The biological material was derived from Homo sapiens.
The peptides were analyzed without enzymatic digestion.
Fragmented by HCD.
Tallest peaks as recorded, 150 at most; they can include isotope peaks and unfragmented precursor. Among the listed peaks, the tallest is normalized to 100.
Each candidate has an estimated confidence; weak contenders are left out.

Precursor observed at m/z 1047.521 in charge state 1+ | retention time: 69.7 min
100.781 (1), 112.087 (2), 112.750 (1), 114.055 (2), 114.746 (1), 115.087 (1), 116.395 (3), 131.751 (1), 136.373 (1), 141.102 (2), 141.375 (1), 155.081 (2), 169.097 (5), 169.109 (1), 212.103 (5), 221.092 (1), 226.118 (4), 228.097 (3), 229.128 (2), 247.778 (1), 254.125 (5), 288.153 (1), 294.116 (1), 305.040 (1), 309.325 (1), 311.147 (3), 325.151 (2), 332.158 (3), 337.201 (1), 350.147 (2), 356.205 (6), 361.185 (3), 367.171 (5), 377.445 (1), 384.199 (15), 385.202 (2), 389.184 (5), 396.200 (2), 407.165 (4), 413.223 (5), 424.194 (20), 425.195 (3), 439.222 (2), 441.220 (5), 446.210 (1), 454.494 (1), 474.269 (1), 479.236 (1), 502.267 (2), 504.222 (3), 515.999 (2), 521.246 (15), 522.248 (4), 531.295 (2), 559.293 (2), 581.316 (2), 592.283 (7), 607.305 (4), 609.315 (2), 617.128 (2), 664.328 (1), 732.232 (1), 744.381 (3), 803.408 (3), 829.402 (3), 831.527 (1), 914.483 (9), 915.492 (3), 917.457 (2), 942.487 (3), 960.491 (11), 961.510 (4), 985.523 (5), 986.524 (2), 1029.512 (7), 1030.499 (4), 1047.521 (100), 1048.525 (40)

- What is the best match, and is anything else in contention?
  [Acetyl]-ANRGPAYGLS [99%]

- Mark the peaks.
  y4 439.22
y6 +PA 607.31
y7 +G 664.33
b1 +[Acetyl]-A 114.06
b2 +N 228.10
b3 +R 384.20
b4 +G 441.22
b6 +PA 609.32
b8 +YG 829.40
b9 +L 942.49
y8-NH3 803.41
y9-NH3 917.46
b5-NH3 521.25
b6-NH3 592.28
a3 356.21
a4 413.22
a6 581.32
a9 914.48
precursor-H2O 1029.51
precursor-NH3 1030.50
precursor 1047.52
GPA internal 226.12
PAY internal 332.16
GPAY internal 389.18
PAYGL internal 502.27
Imm-R-NH3 112.09
b3 isotope 385.20
b5-NH3 isotope 522.25
a9 isotope 915.49
precursor isotope 1048.53

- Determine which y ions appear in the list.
  y4, y6 and y7.